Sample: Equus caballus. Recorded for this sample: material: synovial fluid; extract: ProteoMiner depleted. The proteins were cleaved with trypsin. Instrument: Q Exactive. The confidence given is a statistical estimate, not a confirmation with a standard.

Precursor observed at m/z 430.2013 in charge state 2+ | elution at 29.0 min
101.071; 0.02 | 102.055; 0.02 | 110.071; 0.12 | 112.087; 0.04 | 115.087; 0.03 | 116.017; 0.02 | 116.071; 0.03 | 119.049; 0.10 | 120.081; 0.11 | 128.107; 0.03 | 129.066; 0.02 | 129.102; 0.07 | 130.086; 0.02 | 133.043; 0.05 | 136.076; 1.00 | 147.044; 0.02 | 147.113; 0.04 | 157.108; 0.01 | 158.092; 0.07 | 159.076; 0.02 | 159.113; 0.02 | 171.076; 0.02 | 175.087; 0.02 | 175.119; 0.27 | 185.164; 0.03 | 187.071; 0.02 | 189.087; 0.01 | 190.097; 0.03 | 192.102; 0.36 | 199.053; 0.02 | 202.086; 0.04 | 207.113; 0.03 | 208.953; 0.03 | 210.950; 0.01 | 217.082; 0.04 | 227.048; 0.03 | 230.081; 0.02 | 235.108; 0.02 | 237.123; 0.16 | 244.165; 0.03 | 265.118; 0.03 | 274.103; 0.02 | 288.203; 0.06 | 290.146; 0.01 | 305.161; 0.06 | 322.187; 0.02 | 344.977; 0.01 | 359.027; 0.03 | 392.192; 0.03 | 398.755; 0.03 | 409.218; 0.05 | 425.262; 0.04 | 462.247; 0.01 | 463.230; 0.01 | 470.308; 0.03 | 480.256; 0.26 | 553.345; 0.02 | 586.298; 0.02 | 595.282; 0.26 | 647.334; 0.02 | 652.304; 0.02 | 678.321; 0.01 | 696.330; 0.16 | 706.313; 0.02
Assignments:
R-17 immonium	112.087
F immonium	120.081
Y immonium	136.076
y1-18	157.108
y1-17	158.092
internal-AS	159.076
y1	175.119
internal-DA	187.071
internal-TD-28	189.087
internal-SF-28	207.113
internal-TD	217.082
internal-SF	235.108
a2	237.123
b2	265.118
internal-DAS	274.103
y2-17	305.161
y2	322.187
y3-17	392.192
y3	409.218
y4-18	462.247
y4-17	463.230
y4	480.256
y5	595.282
y6-18	678.321
y6	696.330
Hits:
#1 YTDASFR (secure)
Chemical formula: C38H54N10O13 | Calculated mass: 858.3872 Da | Precursor error: +1.0 ppm | Explained intensity: 63% | Cleavages seen: 6 of 6 | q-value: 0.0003 | Precursor neutral mass: 858.388 Da